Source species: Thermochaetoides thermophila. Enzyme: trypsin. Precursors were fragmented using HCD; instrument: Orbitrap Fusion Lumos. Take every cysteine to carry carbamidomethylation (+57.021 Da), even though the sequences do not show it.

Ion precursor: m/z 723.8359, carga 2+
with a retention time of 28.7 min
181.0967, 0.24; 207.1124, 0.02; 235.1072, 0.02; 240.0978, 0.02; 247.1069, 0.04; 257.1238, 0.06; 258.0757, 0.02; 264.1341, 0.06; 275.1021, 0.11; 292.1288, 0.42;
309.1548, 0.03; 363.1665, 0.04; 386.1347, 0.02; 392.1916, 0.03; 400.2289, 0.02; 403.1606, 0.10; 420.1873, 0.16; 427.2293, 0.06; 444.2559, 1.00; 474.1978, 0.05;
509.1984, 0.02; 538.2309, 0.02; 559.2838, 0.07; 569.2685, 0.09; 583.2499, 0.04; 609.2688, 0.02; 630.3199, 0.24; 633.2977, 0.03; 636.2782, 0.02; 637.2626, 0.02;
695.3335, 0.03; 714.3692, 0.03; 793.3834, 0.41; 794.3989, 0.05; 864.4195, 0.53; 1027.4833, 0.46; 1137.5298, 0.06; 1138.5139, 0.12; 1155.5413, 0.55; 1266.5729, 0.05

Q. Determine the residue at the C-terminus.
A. Arginine, written R.

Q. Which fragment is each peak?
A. 444.2559: y4 | 559.2838: y5 +D | 630.3199: y6 +A | 793.3834: y7 +Y | 864.4195: y8 +A | 1027.4833: y9 +Y | 1155.5413: y10 +Q | 292.1288: b2 +YQ | 420.1873: b3 +Q | 583.2499: b4 +Y | 427.2293: y4-NH3 | 1137.5298: y10-H2O | 1138.5139: y10-NH3 | 569.2685: y10-H2O^2+ | 1266.5729: y11-NH3 | 633.2977: y11-H2O^2+ | 275.1021: b2-NH3 | 403.1606: b3-NH3 | 636.2782: b5-H2O | 637.2626: b5-NH3 | 264.1341: a2 | 392.1916: a3 | 207.1124: int. YA-CO | 235.1072: int. YA | 257.1238: int. QQ | 363.1665: int. QYA

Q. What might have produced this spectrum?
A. YQQYAYADPTAR
Match probability: 99%

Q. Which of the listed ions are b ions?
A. b2, b3 and b4.